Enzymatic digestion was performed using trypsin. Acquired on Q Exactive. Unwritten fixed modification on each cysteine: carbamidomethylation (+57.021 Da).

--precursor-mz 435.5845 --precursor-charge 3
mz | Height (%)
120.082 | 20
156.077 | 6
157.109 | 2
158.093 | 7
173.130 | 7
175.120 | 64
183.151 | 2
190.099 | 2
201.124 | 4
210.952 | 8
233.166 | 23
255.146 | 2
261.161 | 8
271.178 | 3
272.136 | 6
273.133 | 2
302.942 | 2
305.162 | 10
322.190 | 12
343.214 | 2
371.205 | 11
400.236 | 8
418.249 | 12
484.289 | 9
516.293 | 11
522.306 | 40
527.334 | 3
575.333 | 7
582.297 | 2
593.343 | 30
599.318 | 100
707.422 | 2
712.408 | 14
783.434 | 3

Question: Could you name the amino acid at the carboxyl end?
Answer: Arginine, symbol R.

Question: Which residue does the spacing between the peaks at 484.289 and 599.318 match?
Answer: The gap is 115.029, which matches aspartate (D), residue mass 115.027.

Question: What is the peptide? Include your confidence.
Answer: RDVLDIASIFR
How sure: 99%
Other candidates: none in contention

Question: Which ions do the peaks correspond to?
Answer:
  599.318 b(5)
  175.120 y(1)
  522.306 y(4)
  593.343 y(5)
  233.166 internal-IF-CO
  120.082 F immonium
  712.408 b(6)
  322.190 y(2)
  418.249 y(3)-NH3
  371.205 b(3)
  305.162 y(2)-NH3
  484.289 b(4)
  261.161 internal-IF
  173.130 internal-SI-CO
  575.333 y(5)-H2O
  158.093 y(1)-NH3
  272.136 b(2)
  201.124 internal-SI
  783.434 b(7)
  582.297 b(5)-NH3
  343.214 a(3)
  157.109 y(1)-H2O